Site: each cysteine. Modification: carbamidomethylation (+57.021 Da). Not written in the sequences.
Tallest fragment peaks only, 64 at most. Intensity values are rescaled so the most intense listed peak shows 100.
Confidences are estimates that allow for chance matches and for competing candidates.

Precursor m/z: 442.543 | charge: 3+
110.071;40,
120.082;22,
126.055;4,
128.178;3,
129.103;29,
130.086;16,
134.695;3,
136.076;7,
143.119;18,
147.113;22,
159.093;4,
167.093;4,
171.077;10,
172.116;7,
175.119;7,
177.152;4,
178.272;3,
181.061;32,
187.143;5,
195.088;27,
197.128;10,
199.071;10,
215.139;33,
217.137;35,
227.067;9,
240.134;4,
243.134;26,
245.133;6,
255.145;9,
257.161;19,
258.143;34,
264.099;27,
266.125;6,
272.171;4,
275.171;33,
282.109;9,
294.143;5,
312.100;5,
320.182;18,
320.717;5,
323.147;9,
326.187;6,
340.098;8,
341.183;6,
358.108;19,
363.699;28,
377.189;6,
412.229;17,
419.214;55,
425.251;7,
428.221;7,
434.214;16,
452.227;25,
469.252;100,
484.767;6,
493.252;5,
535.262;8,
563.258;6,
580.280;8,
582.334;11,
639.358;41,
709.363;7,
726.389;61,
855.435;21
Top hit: [Gln->pyro-Glu]-QDMLESGLGHQK - 99%
Calculated mass: 1324.6082 Da
Share of listed intensity explained: 74%
Cleavages seen: 10 of 11
Organism: Homo sapiens
Precursor neutral mass: 1324.607 Da
Peak labels: 110.071 -> imm(H), 129.103 -> y1-H2O, 130.086 -> y1-NH3, 147.113 -> y1, 167.093 -> internal-GH-CO, 195.088 -> internal-GH, 199.071 -> a2, 215.139 -> internal-LE-CO, 217.137 -> internal-ML-CO, 227.067 -> b2, 243.134 -> internal-LE, 245.133 -> internal-ML, 257.161 -> y2-H2O, 258.143 -> y2-NH3, 266.125 -> internal-HQ, 275.171 -> y2, 320.182 -> y6++, 323.147 -> internal-GHQ, 340.098 -> b3-H2O, 358.108 -> b3, 363.699 -> y7++, 412.229 -> y3, 419.214 -> y8-H2O++, 428.221 -> y8++, 452.227 -> y4-NH3, 469.252 -> y4, 484.767 -> y9++, 582.334 -> y5, 639.358 -> y6, 709.363 -> y7-NH3, 726.389 -> y7, 855.435 -> y8

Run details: The sample comes from Homo sapiens. The proteins had been digested by trypsin. MS2 fragmentation method: HCD.